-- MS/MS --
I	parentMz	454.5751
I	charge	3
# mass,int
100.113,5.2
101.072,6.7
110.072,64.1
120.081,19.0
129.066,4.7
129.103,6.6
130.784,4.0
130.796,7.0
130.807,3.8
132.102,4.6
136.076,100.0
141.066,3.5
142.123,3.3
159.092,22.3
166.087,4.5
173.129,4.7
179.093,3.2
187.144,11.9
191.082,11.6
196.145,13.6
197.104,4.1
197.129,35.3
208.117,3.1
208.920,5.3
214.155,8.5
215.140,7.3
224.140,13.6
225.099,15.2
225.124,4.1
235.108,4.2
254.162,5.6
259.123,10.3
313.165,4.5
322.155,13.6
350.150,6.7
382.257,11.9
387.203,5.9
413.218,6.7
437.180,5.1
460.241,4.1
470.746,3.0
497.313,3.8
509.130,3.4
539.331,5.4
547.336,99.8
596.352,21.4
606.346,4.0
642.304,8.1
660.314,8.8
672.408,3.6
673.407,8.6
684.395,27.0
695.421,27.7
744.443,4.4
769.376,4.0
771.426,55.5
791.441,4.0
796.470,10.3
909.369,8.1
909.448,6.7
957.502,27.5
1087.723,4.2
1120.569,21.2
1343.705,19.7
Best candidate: QLYWSHPRKF (near certain)
PTMs: none
Molecular formula: C66H92N18O14
Calculated mass: 1360.7040 Da
Error: -0.4 ppm
Share of listed intensity explained: 64%
Bond coverage: 6 of 9
Protein: Small ribosomal subunit protein uS14 (RPS29, P62273)
Position in protein: 5-14
Taxon: Homo sapiens
What each peak is:
ion	m/z
a1	101.072
immonium H	110.072
immonium F	120.081
immonium Y	136.076
immonium W	159.092
y1	166.087
internal-SH-CO	197.104
a2	214.155
b2-H2O	224.140
internal-SH	225.099
b2-NH3	225.124
internal-PR	254.162
internal-YW-CO	322.155
internal-YW	350.150
internal-PRK	382.257
b3-H2O	387.203
internal-YWS	437.180
y7-NH3++	470.746
y4	547.336
b5-H2O	660.314
y5	684.395
y6	771.426
y7	957.502
y8	1120.569

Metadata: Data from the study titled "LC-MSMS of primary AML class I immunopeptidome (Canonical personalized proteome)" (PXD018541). Sample origin: Homo sapiens. The sample: material: leukemic blasts; clinical group: acute myeloid leukemia; extract: MHC class I peptides. The peptides were analyzed without enzymatic digestion. Mass spectrometer: Q Exactive HF.